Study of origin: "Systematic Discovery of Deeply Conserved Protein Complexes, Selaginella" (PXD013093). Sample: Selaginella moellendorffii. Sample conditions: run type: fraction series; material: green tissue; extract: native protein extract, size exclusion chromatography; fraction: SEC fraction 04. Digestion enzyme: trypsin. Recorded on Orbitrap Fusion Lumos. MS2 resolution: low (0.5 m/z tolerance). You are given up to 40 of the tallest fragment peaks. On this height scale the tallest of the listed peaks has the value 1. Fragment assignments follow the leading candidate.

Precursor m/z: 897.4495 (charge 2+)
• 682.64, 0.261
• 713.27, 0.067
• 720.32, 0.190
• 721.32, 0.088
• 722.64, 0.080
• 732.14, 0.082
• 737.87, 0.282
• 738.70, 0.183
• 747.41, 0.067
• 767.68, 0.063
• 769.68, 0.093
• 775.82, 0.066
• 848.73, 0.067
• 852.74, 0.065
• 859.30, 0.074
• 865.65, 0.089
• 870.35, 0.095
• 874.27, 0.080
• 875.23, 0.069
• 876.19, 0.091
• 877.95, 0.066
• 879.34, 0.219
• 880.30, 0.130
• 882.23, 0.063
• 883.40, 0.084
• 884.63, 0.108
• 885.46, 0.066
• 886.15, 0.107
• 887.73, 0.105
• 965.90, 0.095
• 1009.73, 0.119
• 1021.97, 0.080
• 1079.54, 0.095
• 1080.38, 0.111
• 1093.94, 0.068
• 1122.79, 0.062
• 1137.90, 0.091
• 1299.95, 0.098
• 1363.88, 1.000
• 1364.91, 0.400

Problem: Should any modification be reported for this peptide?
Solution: Yes. What should be reported: oxidation on M13.

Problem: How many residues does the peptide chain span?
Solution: Length: 16 residues.

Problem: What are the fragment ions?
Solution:
- y6, 722.64
- y8 +TW, 1009.73
- y10 +GA, 1137.90
- y12 +PE, 1363.88
- y12^2, 682.64
- y13^2 +V, 732.14
- y12 13C, 1364.91

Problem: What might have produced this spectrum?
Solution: FIAVPEGATWAEM[+15.9949]TVR
Estimated probability: 0.99

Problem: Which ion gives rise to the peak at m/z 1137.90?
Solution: Peak at m/z 1137.90, assigned y10: the last 10 residues (GATWAEMTVR), charge 1+.